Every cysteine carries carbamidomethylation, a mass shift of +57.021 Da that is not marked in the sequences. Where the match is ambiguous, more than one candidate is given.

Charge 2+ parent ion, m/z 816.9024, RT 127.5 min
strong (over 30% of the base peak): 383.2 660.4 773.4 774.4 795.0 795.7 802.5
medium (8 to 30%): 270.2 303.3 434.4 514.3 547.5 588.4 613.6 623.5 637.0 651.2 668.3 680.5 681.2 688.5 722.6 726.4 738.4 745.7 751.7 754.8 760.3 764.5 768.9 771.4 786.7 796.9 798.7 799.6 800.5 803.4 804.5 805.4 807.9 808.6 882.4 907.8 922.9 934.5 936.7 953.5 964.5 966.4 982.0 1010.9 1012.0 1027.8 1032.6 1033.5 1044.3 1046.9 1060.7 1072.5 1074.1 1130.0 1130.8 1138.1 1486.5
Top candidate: [Carbamyl]-DFQTAYLAGYIAEK 85%
Mods: carbamylation on the N-terminus
Chemical formula: C75H109N17O24
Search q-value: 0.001
From protein: Uncharacterized protein YdjG (ydjG, O34434)
Order not fixed by the main ion series: D1-Q3, T4-A5, Y6-L7, Y10-K14
Assignments: {"434.4": "b3", "588.4": "b5-H2O", "623.5": "y5", "680.5": "y6", "751.7": "y7", "807.9": "prec-H2O++", "936.7": "b8-NH3", "953.5": "b8", "1027.8": "y9"}

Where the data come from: Sample from Bacillus subtilis subsp. subtilis str. 168. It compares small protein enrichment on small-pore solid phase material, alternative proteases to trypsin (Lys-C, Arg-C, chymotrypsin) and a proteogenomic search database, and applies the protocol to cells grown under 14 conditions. Sample conditions: strain: 168 trp+; material: cells; extract: Lys-C digest; method: LTQ Orbitrap Elite, CID. Digest: trypsin. The technique used to fragment the peptides was CID. Expect fragment mass errors of up to 0.5 m/z.